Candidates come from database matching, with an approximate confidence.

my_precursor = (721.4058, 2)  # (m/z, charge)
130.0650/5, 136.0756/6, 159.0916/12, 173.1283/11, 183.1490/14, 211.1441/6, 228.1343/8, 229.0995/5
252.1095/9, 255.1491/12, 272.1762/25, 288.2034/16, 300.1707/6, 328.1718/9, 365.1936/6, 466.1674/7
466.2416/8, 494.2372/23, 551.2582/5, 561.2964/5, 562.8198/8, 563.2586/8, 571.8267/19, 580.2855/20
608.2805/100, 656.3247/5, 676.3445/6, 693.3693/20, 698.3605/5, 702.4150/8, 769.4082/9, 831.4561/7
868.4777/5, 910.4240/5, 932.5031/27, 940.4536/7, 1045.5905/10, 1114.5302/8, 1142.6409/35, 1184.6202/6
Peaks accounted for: y6 at 702.4150, y7 +E at 831.4561, y8 +T at 932.5031, y9 +L at 1045.5905, y10 +P at 1142.6409, y10²⁺ at 571.8267, b2 +WL at 300.1707, y10-H2O²⁺ at 562.8198, a2 at 272.1762, int. PLTESQ at 656.3247, immonium W at 159.0916
Putative IDs:
- WLPLTESQIVQK (fairly high)
Modified residues: none | Elemental formula: C67H108N16O19 | Calculated mass: 1440.7977 Da | Error: -0.4 ppm | Explained intensity: 31% | Bonds covered: 5 of 11 | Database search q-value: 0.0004 | From protein: Apoptotic chromatin condensation inducer in the nucleus (Acin1, Q9JIX8) | Position in protein: 1225-1236 | Observed mass: 1440.797 Da | Peptide ends: one end was not made by the enzyme | Stretches of unproven order: W1-L2, S7-K12

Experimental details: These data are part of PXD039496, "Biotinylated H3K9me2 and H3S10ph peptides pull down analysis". The sample originates from Mus musculus. enzyme=trypsin. Tandem mass spectra were obtained on Orbitrap Fusion Lumos. Note that fragments of known charge are reported as if singly charged.